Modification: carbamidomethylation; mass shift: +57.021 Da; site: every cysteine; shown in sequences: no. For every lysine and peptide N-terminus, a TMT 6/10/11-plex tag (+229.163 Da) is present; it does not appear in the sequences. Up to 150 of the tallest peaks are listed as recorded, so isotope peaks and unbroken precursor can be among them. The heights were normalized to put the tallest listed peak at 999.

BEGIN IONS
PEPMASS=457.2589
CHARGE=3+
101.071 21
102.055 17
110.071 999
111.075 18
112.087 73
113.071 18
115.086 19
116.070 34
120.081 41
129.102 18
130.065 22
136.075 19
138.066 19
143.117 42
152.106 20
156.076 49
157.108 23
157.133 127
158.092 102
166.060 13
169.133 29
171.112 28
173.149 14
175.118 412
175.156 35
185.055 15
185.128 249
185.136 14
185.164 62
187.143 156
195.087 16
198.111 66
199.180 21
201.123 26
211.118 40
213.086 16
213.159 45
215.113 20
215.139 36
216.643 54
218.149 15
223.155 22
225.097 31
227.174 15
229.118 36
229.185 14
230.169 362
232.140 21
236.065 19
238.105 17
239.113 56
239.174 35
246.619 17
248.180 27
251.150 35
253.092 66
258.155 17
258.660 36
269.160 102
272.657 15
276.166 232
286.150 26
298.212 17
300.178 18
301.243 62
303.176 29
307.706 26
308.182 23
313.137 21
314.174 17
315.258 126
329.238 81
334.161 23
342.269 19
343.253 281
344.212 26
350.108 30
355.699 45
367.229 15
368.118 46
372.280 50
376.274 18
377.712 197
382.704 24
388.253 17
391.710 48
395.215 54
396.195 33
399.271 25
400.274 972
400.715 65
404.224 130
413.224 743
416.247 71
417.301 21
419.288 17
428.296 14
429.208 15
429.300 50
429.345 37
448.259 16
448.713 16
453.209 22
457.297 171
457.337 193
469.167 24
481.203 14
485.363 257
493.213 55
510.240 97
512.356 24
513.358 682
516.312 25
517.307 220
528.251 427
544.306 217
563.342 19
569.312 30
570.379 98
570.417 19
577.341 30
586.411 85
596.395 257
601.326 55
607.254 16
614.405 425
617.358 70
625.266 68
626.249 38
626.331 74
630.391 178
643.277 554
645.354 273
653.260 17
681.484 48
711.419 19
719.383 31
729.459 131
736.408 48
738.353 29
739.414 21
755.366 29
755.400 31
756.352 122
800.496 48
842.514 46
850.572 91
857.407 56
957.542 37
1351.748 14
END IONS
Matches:
  IGLTLDDHTR	near certain
Modified residues: only the fixed ones
Molecular formula: C56[13C]4H101N16[15N]O19
Error: -1.1 ppm
Share of listed intensity explained: 62%
Source protein: Uncharacterized protein (NEMVEDRAFT_v1g119818, A7SIM8)
Residues: 93-102
Stretches of unproven order: none
Explained peaks: imm. H 110.071 | imm. H iso1 111.075 | imm. R-NH3 112.087 | internal GL-CO 143.117 | y1-H2O 157.108 | y1-NH3 158.092 | internal GL 171.112 | y1 175.118 | internal LT-CO 187.143 | y3-H2O 2+ 198.111 | internal LD-CO 201.123 | internal HT-CO 211.118 | internal LT 215.139 | internal DH-CO 225.097 | internal LD 229.118 | whole tag 230.169 | internal HT 239.113 | internal DH 253.092 | y2-H2O 258.155 | y2 276.166 | y5-H2O 2+ 313.137 | a1 315.258 | b1 343.253 | internal DDH 368.118 | a2 372.280 | y3-H2O 395.215 | y3-NH3 396.195 | b2 400.274 | y3 413.224 | y7 2+ 429.208 | internal DDHT 469.167 | internal LDDH 481.203 | a3 485.363 | y4-H2O 510.240 | b3 513.358 | y4 528.251 | a4 586.411 | b4-H2O 596.395 | b4 614.405 | y5-H2O 625.266 | y5-NH3 626.249 | y5 643.277 | y6-H2O 738.353 | b6 842.514 | y7 857.407 | b7 957.542

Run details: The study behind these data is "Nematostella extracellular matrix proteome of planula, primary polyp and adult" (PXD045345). Source species: Nematostella vectensis. Sample details: material: decellularized mesoglea (extracellular matrix). The protease here was trypsin. Instrument of acquisition: Q Exactive.